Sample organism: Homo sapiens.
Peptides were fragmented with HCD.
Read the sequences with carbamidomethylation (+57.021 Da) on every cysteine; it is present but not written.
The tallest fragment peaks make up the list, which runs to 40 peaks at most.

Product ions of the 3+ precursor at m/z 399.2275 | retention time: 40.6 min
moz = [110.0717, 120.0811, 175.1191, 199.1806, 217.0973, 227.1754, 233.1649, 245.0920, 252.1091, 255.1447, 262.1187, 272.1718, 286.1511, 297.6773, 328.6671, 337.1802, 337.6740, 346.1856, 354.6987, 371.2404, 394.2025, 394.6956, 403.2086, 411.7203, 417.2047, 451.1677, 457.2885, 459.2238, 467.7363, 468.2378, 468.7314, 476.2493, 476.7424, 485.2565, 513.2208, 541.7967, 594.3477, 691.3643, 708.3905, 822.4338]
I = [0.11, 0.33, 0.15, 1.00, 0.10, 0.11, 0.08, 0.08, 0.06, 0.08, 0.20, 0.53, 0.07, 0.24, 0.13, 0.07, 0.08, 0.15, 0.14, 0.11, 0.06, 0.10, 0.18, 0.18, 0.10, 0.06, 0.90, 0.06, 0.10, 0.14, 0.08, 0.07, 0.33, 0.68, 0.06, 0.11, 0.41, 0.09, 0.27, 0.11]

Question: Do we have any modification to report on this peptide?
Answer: No, none.

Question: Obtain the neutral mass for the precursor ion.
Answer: Subtract 1.00728 from the m/z and multiply the result by 3: 1194.661 Da.

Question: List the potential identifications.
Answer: LIFNNHGKPR (confidence 99%)

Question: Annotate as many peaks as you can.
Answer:
y1: 175.1191
y2: 272.1718
y4: 457.2885
y5: 594.3477
y5++: 297.6773
y6: 708.3905
y6++: 354.6987
y7: 822.4338
y7++: 411.7203
y8++: 485.2565
y9++: 541.7967
b2: 227.1754
y2-NH3: 255.1447
y6-NH3: 691.3643
y6-NH3++: 346.1856
y7-NH3++: 403.2086
y8-NH3++: 476.7424
a2: 199.1806
internal NH: 252.1091
internal FN: 262.1187
internal FNNH: 513.2208
imm H: 110.0717
imm F: 120.0811